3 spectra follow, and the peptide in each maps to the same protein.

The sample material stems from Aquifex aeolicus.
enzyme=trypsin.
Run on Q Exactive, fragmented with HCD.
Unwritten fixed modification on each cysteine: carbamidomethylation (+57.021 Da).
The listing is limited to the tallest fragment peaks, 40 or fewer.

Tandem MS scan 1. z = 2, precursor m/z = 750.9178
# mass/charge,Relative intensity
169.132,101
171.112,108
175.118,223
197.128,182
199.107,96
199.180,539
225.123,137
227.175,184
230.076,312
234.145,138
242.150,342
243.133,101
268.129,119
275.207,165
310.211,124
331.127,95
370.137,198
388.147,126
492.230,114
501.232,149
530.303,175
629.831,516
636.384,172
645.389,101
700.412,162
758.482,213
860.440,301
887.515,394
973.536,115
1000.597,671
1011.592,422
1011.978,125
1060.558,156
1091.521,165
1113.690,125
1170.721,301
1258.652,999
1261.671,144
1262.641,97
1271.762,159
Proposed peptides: {"DNTGLLELEQIKK": 0.99}
Annotation: 230.076 (b2) | 275.207 (y2) | 331.127 (b3) | 370.137 (b4-H2O) | 388.147 (b4) | 501.232 (b5) | 636.384 (y11 2+) | 645.389 (y5) | 758.482 (y6) | 887.515 (y7) | 1000.597 (y8) | 1113.690 (y9) | 1170.721 (y10) | 1271.762 (y11)

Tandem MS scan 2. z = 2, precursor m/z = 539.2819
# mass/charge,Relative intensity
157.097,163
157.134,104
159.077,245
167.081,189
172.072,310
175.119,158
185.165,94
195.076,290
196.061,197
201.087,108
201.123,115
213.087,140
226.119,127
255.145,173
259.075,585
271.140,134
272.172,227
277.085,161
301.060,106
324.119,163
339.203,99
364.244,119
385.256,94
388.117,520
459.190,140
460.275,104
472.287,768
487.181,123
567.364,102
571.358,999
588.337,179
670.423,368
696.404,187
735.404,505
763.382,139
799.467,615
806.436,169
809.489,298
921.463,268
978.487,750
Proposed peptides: {"VGN(deam)AFQDVVK": 0.99}
Annotation: 157.097 (b2) | 460.275 (y4) | 588.337 (y5) | 735.404 (y6) | 806.436 (y7) | 921.463 (y8) | 978.487 (y9)

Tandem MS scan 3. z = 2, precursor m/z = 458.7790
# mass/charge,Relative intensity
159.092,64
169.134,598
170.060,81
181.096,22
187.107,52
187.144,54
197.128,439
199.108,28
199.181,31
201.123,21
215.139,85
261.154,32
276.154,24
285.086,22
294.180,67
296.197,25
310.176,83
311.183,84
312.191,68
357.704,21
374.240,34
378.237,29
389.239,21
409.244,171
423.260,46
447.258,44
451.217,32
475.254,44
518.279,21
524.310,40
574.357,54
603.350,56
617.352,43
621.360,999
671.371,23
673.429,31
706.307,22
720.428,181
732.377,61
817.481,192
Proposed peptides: {"VPVPTLYK": 0.99}
Annotation: 169.134 (a2) | 181.096 (PT-H2O internal) | 187.144 (TL-CO internal) | 197.128 (b2) | 199.108 (PT internal) | 215.139 (TL internal) | 294.180 (PVP internal) | 296.197 (b3) | 310.176 (y2) | 311.183 (y5 2+) | 312.191 (PTL internal) | 409.244 (y7 2+) | 423.260 (y3) | 475.254 (PTLY internal) | 524.310 (y4) | 603.350 (y5-H2O) | 621.360 (y5) | 671.371 (PVPTLY internal) | 720.428 (y6) | 817.481 (y7)

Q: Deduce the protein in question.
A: Bacteriocin (aq_1760, O67639).

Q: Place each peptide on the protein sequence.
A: VPVPTLYK (85-92), VGNAFQDVVK (160-169), DNTGLLELEQIKK (200-212).

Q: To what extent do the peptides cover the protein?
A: Sequence coverage is 11% (31 of 281 residues).